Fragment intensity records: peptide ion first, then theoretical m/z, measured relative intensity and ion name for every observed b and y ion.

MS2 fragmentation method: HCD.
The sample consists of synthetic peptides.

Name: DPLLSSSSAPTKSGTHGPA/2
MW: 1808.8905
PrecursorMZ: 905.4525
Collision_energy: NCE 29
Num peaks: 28
187.1077 9 y2
213.0870 18 b2
244.1292 12 y3
326.1711 100 b3
381.1881 15 y4
439.2551 41 b4
526.2871 21 b5
539.2573 6 y6
613.3192 6 b6
626.2892 12 y7
642.8126 6 y14++
686.3286 15 y15++
700.3512 6 b7
742.8706 24 y16++
754.3842 6 y8
783.8915 9 b16++
799.4127 6 y17++
812.4023 21 b17++
847.9390 53 y18++
858.4203 9 b9
860.9286 6 b18++
952.4847 65 y10
1023.5218 18 y11
1110.5538 24 y12
1197.5858 21 y13
1284.6179 21 y14
1371.6499 38 y15
1484.7340 6 y16

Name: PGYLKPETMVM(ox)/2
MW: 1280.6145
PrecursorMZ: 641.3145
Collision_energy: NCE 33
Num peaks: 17
155.0815 15 b2
166.0532 100 y1
265.1216 30 y2
318.1448 31 b3
431.2289 17 b4
443.7371 3 b8++
509.2573 8 b9++
559.3239 16 b5
723.3052 11 y6
785.4192 5 b7
851.4001 7 y7
886.4669 8 b8
964.4842 4 y8
1017.5074 27 b9
1116.5758 13 b10
1127.5475 3 y9
1184.5690 5 y10

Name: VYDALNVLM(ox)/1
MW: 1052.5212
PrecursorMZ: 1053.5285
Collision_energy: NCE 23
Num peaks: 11
166.0532 2 y1
279.1373 10 y2
378.2057 3 y3
449.2031 5 b4
492.2487 30 y4
562.2871 11 b5
605.3327 10 y5
676.3301 33 b6
775.3985 100 b7
791.3968 5 y7
888.4825 40 b8

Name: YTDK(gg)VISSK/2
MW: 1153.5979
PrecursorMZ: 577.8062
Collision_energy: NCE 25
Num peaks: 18
147.1128 9 y1
234.1448 19 y2
265.1183 39 b2
321.1768 71 y3
380.1452 6 b3
388.2372 2 y6++
434.2609 35 y4
445.7507 17 y7++
496.2746 40 y8++
533.3293 25 y5
622.2831 13 b4
721.3515 27 b5
775.4672 19 y6
834.4356 41 b6
890.4942 100 y7
921.4677 11 b7
991.5419 37 y8
1008.4996 6 b8

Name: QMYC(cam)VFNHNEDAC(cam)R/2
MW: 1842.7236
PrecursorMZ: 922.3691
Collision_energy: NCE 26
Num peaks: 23
175.1190 15 y1
260.1064 19 b2
406.1867 44 y3
423.1697 26 b3
521.2137 15 y4
583.2003 11 b4
631.2726 11 y10++
650.2562 11 y5
662.2659 7 b10++
682.2687 11 b5
711.2879 22 y11++
764.2992 44 y6
792.8196 63 y12++
858.3398 11 y13++
901.3581 44 y7
943.3801 7 b7
1015.4010 44 y8
1080.4390 11 b8
1162.4695 100 y9
1261.5378 22 y10
1421.5685 41 y11
1438.5514 11 b11
1584.6318 22 y12

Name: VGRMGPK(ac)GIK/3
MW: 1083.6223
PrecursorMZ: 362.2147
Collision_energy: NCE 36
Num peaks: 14
147.1128 100 y1
157.0972 4 b2
260.1969 18 y2
292.6920 6 y5++
313.1983 19 b3
317.2183 35 y3
444.2387 2 b4
464.7735 2 y8++
487.3239 19 y4
493.2842 43 y9++
501.2602 24 b5
584.3766 10 y5
772.4386 8 y7
825.4399 4 b8